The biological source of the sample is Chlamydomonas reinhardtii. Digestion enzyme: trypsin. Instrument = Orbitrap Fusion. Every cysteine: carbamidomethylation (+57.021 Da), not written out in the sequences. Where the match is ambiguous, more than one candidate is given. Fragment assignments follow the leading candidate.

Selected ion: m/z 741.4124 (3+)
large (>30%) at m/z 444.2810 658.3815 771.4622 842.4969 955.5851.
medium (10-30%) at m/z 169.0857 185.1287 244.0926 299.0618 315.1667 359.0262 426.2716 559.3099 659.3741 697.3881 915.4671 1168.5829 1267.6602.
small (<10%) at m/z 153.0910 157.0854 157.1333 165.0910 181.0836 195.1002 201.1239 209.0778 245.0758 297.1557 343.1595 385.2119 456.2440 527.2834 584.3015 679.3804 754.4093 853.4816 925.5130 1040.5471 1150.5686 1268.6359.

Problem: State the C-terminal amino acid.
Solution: K = lysine.

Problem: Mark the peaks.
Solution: internal-LA-CO at 157.1333, internal-LA at 185.1287, internal-TV at 201.1239, b3 at 244.0926, internal-DE at 245.0758, a4 at 315.1667, b4 at 343.1595, y4-H2O at 426.2716, y4 at 444.2810, b5 at 456.2440, b6 at 527.2834, y5 at 559.3099, b7 at 584.3015, y6 at 658.3815, b8-H2O at 679.3804, b8 at 697.3881, b9 at 754.4093, y7 at 771.4622, y8 at 842.4969, b10 at 853.4816, y9 at 955.5851, b13-H2O at 1150.5686, b13 at 1168.5829, b14 at 1267.6602

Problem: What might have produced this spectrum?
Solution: ADGVLAGLGVADEVLAIVDPTVK, 0.99

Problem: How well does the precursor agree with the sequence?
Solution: The calculated m/z is 741.4141, so the error is -2.3 ppm.

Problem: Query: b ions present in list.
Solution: b3, b4, b5, b6, b7, b8, b9, b10, b13 and b14.